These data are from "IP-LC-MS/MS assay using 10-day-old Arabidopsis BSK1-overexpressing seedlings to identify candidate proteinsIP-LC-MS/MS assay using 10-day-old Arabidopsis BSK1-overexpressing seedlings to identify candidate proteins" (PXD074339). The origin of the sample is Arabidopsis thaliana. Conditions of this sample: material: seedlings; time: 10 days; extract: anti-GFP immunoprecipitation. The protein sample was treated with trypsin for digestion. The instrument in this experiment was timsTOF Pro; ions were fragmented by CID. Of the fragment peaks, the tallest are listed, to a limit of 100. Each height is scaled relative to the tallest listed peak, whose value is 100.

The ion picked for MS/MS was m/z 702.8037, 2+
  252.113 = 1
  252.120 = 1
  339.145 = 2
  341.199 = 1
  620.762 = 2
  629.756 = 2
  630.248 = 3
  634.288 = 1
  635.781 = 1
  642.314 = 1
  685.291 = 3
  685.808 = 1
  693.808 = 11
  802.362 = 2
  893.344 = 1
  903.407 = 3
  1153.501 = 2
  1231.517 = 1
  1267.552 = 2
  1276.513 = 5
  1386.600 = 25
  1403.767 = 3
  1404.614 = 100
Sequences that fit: {"HNSYTC[+57.0215]EATH[+57.0215]K": "70%"}
Neutral mass: 1403.593 Da
Labelled peaks:
252.11	b2
339.15	b3
341.20	y2
629.76	b10^2
634.29	y10^2
693.81	parent-H2O^2
802.36	y6
903.41	y7
1153.50	y9
1267.55	y10
1404.61	parent